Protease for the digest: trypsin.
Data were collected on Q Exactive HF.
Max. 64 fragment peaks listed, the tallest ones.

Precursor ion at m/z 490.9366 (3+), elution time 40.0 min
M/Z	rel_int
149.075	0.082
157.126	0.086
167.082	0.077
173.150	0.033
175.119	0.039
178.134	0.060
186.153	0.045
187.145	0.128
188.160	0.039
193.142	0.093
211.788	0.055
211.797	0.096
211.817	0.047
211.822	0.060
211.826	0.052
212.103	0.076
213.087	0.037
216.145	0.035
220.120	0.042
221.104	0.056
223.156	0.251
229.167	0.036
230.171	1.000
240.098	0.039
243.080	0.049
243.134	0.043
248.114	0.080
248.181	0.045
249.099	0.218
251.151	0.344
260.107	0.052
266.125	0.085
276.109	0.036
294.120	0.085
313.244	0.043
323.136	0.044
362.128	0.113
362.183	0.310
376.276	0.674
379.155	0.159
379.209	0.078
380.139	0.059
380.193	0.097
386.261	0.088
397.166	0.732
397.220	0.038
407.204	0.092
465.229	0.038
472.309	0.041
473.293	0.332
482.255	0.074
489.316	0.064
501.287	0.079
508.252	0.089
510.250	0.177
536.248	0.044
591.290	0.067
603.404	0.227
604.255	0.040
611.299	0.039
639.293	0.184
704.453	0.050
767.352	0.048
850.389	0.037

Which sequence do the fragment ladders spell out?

Neutral precursor mass: 1469.788 Da, from m/z 490.9366 at charge 3+.

y series, C-terminal residue first, counted from water plus a proton (19.018):
y1 376.276: +357.258 = K(+229.16)
y3 603.404: +227.128 = a gap that fits A + R, or L/I + N, or Q + V (order open)
y4 704.453: +101.049 = T
Step from the last y ion to MH+: 766.34 = unidentified residues

b ladder from the N-terminus, baseline proton = 1.007:
b2 260.107: +259.100 = a gap that fits C(+57.02) + V, or M + Q (order open)
b3 397.166: +137.059 = H
b4 510.250: +113.084 = L/I
b5 639.293: +129.043 = E
b6 767.352: +128.059 = Q

Putting the steps together: <259.100>HLEQT<227.128>K(+229.16). This is not a full sequence. Mass does not tell L from I, so L stands for either.

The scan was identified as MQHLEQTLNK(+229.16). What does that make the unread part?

MQ weighs 259.099, for the gap of 259.100.
LN weighs 227.127, for the gap of 227.128.
The peptide's calculated mass is 1469.786 Da.

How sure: high
Marked peaks: 230.17: cleaved tag, 243.08: b2-NH3, 260.11: b2, 362.18: int(HLE-H2O), 376.28: y1, 379.16: b3-H2O, 379.21: int(QHL), 380.14: b3-NH3, 380.19: int(HLE), 397.17: b3, 472.31: y2-H2O, 473.29: y2-NH3, 482.26: a4, 508.25: int(QHLE), 510.25: b4, 603.40: y3, 611.30: a5, 639.29: b5, 704.45: y4, 767.35: b6, 850.39: b7-H2O